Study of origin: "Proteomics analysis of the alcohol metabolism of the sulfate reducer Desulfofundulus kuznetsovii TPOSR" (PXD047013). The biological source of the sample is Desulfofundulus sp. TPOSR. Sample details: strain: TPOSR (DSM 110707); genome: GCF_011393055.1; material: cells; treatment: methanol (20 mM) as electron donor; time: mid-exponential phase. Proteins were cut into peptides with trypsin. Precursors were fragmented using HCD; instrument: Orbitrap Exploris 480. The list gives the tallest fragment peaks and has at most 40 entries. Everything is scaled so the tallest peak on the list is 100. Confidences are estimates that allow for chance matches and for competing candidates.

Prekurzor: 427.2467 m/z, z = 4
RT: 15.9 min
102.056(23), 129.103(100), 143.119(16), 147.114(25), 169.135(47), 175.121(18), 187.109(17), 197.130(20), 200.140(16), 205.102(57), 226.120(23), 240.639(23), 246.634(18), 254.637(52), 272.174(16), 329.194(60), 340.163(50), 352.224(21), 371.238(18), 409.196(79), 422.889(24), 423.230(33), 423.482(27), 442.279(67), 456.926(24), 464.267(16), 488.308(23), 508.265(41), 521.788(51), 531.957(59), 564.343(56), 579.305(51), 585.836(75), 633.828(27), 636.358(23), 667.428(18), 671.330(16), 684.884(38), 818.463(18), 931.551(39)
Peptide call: RHDVAPVLDSKLVEK, probability 0.99
Modified residues: none
Molecular formula: C75H128N22O23
Monoisotopic mass: 1704.9523 Da
Precursor mass error: +3.2 ppm
Bond coverage: 9 of 14
Source protein: Bacillopeptidase F (SAMN02745219_03208, A0A1M6LPT4)
Location: 55-69
Residues the ladder does not order: R1-D3, S10-K11, L12-E14
Peak identities: y1-H2O+ = 129.103; b3+ = 409.196; b3++ = 205.102; y10++ = 564.343; b4++ = 254.637; b5+ = 579.305; b4+ = 508.265; y8+ = 931.551; y1+ = 147.114; Imm-E = 102.056; b6+++ = 226.120; y4+ = 488.308; y6++ = 352.224; y7+ = 818.463